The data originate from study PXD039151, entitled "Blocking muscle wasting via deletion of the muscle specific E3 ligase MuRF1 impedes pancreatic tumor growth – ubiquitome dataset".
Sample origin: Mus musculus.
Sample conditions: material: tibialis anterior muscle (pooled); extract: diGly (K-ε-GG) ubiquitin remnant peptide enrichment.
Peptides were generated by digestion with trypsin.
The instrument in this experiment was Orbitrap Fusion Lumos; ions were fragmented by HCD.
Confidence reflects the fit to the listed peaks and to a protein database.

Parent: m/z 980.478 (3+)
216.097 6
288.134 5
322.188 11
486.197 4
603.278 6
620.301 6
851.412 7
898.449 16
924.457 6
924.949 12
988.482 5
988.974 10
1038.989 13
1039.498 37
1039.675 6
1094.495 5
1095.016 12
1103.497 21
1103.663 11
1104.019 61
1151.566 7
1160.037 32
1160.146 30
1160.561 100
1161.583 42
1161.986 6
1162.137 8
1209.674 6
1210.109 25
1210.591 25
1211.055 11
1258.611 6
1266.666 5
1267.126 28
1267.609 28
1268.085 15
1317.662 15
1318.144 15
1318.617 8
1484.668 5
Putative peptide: ASFTNVIETQFTVSGLTEDQ[+0.9840]RYEFR
Match probability: 55%
Alternatives: none of these 45%
Peaks accounted for: y2 at 322.188; y14 2+ at 851.412; y15 2+ at 924.949; y16 2+ at 988.974; y17 2+ at 1039.498; y18 2+ at 1104.019; y19 2+ at 1160.561; y20 2+ at 1210.109; y21 2+ at 1267.126; b6 at 620.301; y12-NH3 at 1484.668; y18-H2O 2+ at 1095.016; y19-H2O 2+ at 1151.566; y21-NH3 2+ at 1258.611; b3-H2O at 288.134; b6-NH3 at 603.278; int(TN) at 216.097